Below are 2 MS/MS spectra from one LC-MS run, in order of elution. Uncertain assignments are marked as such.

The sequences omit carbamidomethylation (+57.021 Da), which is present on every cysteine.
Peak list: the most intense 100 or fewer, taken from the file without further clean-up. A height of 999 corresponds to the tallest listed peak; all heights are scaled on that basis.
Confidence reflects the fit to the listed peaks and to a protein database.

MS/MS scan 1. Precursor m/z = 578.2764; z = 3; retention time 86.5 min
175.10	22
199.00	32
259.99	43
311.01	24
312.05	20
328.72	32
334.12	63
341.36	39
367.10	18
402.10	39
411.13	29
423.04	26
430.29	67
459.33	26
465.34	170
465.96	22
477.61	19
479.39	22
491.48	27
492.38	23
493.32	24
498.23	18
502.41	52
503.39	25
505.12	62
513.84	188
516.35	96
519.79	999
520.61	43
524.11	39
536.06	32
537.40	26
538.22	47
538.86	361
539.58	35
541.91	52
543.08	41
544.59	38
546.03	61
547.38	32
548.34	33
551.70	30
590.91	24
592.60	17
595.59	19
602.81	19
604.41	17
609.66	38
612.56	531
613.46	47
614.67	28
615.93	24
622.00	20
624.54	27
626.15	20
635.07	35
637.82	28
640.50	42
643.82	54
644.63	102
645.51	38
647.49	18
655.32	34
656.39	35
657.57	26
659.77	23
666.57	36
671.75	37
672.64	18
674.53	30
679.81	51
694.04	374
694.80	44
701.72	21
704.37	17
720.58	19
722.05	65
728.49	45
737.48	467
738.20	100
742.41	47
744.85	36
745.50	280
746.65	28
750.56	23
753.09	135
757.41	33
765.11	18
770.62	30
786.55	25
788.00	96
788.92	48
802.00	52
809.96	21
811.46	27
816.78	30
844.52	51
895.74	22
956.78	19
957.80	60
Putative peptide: TGTSYFFGGCPKPASR (confidence 0.98)
Theoretical neutral mass: 1731.8039 Da
Explained intensity: 46%
Bonds covered: 9 of 15
Protein's organism: Bos taurus
Measured neutral mass: 1731.807 Da
Marked peaks: 175.10: y1, 430.29: y4, 465.34: y9²⁺, 519.79: y14-H2O³⁺, 538.86: y10²⁺, 612.56: y11²⁺, 655.32: y6, 694.04: y12²⁺, 737.48: y13²⁺, 788.00: y14²⁺

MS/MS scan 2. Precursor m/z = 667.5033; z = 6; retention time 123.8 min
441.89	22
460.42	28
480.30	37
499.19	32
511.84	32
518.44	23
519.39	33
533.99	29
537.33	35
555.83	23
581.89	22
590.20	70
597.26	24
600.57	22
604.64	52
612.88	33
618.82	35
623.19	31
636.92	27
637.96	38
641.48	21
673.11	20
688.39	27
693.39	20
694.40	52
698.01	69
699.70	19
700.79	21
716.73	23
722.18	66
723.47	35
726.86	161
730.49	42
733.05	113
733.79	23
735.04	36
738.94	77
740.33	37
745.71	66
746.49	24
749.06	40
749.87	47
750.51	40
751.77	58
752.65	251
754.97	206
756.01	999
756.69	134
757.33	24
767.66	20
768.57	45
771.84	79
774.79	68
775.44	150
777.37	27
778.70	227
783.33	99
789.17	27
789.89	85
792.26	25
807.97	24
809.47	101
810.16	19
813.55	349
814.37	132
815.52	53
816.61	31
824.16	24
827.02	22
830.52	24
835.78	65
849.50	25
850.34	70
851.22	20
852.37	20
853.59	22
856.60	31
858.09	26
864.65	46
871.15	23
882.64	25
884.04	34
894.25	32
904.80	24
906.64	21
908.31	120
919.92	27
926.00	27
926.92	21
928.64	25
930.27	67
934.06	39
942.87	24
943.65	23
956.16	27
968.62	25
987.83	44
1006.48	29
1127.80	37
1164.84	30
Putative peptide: none found
Measured neutral mass: 3998.976 Da

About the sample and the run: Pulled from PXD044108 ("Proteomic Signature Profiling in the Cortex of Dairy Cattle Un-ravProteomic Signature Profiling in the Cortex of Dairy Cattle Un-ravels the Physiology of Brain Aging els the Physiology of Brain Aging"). Organism of origin: Bos taurus. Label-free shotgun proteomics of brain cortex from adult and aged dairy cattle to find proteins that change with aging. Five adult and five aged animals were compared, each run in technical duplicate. Sample details: material: brain cortex; health: healthy; treatment: adult (7-12 years). The protease used was trypsin. Spectra were acquired by CID fragmentation; the instrument was LTQ Orbitrap. Fragment m/z values are accurate only to about 0.5.